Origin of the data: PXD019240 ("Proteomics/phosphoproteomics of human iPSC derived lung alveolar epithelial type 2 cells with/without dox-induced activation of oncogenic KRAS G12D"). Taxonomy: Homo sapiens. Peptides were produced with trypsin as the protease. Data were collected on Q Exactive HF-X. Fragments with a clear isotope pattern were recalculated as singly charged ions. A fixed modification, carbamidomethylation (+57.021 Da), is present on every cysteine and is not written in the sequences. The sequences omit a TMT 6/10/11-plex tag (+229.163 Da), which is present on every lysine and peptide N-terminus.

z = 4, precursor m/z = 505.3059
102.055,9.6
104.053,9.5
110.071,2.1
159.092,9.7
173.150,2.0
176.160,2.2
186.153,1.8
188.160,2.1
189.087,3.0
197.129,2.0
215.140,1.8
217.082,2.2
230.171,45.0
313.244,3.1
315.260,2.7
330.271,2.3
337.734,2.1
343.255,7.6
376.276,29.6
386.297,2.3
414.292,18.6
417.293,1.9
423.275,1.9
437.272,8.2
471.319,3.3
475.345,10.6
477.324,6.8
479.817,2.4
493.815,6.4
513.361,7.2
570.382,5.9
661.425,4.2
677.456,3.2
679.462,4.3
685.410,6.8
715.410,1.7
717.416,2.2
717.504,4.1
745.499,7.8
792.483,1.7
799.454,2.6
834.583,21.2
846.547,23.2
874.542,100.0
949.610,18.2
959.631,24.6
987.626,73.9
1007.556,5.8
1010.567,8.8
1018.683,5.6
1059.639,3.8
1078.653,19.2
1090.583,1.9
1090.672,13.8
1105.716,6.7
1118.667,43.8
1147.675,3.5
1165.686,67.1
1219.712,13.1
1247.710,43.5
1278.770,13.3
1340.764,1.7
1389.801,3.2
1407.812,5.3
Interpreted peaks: 376.276 = y1 +K | 475.345 = y2 +V | 661.425 = y3 +W | 1018.683 = y4 +K | 1105.716 = y5 +S | 343.255 = b1 +L | 414.292 = b2 +A | 513.361 = b3 +V | 570.382 = b4 +G | 685.410 = b5 +D | 799.454 = b6 +N | 1340.764 = b9-NH3 | 315.260 = a1 | 386.297 = a2 | 159.092 = immonium W | 230.171 = cleaved tag
Rank 1: LAVGDNNSKWVK [high, 99%]
Mods: only the fixed ones; Elemental formula: C83[13C]12H155N20[15N]3O24; Error: +0.8 ppm; Explained intensity: 22%; Bond coverage: 11 of 11; Source protein: Ras GTPase-activating-like protein IQGAP1 (IQGAP1, P46940); Organism: Homo sapiens; Precursor neutral mass: 2017.194 Da